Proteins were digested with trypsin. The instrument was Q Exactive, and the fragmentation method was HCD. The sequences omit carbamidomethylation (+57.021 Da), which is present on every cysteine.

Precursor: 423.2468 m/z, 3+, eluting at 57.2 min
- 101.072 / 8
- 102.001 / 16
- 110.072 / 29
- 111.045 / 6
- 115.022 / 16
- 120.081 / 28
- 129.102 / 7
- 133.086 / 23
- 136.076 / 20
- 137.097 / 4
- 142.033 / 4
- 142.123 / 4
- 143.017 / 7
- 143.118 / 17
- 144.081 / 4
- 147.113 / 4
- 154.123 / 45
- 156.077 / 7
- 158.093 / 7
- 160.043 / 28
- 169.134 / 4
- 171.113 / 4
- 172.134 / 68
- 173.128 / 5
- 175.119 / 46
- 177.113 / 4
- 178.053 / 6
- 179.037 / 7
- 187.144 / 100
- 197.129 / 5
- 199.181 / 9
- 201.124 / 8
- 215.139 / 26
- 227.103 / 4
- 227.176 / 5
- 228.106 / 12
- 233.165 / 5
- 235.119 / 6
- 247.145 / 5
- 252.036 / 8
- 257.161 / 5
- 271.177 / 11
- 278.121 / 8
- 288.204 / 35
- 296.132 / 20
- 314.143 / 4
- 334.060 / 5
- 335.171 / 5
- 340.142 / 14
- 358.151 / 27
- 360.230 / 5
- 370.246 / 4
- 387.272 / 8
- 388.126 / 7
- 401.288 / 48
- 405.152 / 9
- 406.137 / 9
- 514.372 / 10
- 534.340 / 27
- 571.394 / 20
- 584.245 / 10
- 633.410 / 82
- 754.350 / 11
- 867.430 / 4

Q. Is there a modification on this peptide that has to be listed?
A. Negative.

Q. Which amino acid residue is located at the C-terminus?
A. Arginine, R.

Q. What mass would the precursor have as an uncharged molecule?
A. Using (m/z − 1.00728) × 3, the mass is 1266.719 Da.

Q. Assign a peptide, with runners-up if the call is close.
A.
- GYHPELGLILR (prob. 0.99)

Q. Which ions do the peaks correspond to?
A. 110.072 -> H immonium | 136.076 -> Y immonium | 158.093 -> y1-NH3 | 175.119 -> y1 | 228.106 -> b4(2+) | 271.177 -> y2-NH3 | 288.204 -> y2 | 340.142 -> b3-H2O | 358.151 -> b3 | 401.288 -> y3 | 514.372 -> y4 | 571.394 -> y5 | 584.245 -> b5 | 754.350 -> b7 | 867.430 -> b8

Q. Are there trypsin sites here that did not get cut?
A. None were missed.

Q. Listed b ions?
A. b3, b4, b5, b7 and b8.